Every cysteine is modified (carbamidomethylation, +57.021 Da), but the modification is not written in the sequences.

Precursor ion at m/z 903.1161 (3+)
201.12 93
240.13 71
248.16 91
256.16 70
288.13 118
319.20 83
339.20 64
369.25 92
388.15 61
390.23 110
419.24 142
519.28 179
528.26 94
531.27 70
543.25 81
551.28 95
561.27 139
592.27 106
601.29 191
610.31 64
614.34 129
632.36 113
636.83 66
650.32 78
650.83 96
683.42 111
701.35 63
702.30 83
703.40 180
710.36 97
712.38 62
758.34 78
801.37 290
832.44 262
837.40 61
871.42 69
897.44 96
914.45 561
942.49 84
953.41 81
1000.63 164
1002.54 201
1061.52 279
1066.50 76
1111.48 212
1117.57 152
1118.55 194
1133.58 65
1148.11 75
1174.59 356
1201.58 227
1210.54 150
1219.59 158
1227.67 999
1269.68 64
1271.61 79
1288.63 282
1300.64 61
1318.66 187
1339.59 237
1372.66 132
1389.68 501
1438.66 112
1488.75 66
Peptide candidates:
1. KQTGGDDVLFGTVTNGDVAEAIEAATK: near certain
Modified residues: none
Chemical formula: C115H187N31O44
Calculated mass: 2706.3348 Da
Explained intensity: 58%
Bonds covered: 17 of 26
Stretches of unproven order: K1-D7, G11-T12, V18-A19, T26-K27
Interpreted peaks:
y2+	248.16
y3+	319.20
y4+	390.23
y5+	519.28
y6+	632.36
y7+	703.40
y8+	832.44
y10+	1002.54
y11+	1117.57
y12+	1174.59
y13+	1288.63
y14+	1389.68
y15+	1488.75
y18++	897.44
b7+	702.30
b8+	801.37
b9+	914.45
b10+	1061.52
b10++	531.27
b12+	1219.59
b13+	1318.66
b14++	710.36
y6-H2O+	614.34
y13-NH3+	1271.61
y14-NH3+	1372.66
b2-NH3+	240.13
b12-H2O+	1201.58
b12-H2O++	601.29
b13-H2O+	1300.64
b13-H2O++	650.83
b14-H2O++	701.35
internal TV	201.12
internal TNGD	388.15

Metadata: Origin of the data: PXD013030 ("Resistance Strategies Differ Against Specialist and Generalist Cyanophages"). Conditions of this sample: organism: Synechococcus; treatment: cyanophage infection. Protein digestion was performed with trypsin. Instrument = Q Exactive; fragmentation = HCD.